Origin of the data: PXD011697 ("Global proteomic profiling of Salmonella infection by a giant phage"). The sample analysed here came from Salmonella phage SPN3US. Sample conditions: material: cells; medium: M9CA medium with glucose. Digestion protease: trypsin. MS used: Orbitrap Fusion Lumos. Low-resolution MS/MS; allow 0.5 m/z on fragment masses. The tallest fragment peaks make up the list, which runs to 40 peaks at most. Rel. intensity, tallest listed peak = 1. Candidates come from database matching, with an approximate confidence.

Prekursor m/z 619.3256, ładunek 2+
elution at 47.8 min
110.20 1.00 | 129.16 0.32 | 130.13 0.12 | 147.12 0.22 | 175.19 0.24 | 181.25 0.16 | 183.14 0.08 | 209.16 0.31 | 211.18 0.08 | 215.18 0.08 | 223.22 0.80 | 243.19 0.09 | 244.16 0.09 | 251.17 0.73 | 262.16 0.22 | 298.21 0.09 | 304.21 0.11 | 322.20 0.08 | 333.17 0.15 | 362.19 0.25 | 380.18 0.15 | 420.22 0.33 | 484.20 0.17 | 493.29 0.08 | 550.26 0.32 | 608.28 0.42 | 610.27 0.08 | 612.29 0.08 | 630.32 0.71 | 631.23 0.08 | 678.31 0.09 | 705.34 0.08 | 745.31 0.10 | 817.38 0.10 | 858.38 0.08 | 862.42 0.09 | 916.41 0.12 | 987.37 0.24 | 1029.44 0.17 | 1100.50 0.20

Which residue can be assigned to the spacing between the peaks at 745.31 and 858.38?
The gap equals 113.07 and corresponds to leucine or isoleucine (L/I), which has a residue mass of 113.08.

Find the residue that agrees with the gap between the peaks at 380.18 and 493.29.
Measured gap 113.11 versus residue mass 113.08: a match to leucine or isoleucine (L/I).

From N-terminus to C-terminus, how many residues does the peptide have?
A total of 11 residues.

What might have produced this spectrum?
HLEIDPLSADK
Reliability: 0.99
Competing matches: none found

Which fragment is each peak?
147.12 y1 +K
262.16 y2 +D
333.17 y3 +A
420.22 y4 +S
630.32 y6 +PL
745.31 y7 +D
858.38 y8 +I
987.37 y9 +E
1100.50 y10 +L
251.17 b2 +HL
380.18 b3 +E
493.29 b4 +I
608.28 b5 +D
705.34 b6 +P
129.16 y1-H2O
612.29 y6-H2O
362.19 b3-H2O
223.22 a2
610.27 prec-H2O²⁺
631.23 y6 13C

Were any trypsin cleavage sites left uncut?
No.